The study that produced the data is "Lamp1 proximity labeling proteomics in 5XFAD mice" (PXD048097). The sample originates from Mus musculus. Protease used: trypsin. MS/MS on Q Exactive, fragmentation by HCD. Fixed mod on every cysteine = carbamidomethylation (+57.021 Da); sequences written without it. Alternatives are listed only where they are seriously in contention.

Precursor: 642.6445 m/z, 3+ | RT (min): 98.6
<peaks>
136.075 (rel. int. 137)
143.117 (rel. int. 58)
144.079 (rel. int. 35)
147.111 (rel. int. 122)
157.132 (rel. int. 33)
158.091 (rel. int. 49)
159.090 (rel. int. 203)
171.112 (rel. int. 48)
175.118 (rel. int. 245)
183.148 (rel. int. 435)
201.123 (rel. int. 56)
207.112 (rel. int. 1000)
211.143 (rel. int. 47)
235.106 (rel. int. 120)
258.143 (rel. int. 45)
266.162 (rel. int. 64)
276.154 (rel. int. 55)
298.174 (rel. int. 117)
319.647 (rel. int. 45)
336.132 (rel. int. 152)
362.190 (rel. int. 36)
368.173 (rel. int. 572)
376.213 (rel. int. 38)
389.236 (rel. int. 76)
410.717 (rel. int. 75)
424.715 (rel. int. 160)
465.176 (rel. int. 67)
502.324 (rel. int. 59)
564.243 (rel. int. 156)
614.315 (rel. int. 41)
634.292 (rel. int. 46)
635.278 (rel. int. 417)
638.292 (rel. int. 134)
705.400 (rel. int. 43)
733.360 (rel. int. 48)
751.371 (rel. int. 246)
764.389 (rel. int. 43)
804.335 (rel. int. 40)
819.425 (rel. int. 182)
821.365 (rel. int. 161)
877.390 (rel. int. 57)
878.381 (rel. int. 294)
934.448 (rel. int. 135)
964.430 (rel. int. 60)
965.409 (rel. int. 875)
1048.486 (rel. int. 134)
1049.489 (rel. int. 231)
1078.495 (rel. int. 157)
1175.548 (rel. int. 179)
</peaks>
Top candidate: no confident match
Observed mass: 1924.912 Da